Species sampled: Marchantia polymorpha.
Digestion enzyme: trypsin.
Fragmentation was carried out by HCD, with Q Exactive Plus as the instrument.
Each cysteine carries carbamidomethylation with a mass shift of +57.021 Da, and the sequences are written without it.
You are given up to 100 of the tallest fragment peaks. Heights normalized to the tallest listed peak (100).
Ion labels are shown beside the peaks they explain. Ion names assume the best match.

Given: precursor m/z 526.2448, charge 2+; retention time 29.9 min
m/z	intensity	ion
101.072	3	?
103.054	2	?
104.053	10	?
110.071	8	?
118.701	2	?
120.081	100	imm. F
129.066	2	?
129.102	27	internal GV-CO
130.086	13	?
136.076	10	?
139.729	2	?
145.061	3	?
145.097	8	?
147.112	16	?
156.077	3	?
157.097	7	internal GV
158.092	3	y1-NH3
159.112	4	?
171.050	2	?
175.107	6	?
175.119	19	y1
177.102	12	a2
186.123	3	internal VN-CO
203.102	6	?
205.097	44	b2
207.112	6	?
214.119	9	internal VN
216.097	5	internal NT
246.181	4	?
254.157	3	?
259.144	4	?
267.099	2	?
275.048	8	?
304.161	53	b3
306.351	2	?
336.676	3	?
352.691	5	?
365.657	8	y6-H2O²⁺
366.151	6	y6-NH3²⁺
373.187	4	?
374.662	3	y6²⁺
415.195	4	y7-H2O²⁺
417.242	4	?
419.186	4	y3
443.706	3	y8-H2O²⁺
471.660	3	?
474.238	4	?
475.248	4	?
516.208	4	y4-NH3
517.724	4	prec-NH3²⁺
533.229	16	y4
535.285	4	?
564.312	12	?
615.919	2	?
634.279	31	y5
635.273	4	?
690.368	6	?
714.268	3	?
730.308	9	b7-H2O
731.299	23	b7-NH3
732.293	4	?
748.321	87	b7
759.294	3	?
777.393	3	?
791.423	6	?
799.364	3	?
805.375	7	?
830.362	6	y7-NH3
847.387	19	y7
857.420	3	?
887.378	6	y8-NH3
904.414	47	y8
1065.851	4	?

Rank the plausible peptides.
{"FGVNTNDER": 0.99}

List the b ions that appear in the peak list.
b2, b3 and b7.

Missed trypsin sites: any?
Zero.

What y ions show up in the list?
y1, y3, y4, y5, y6, y7 and y8.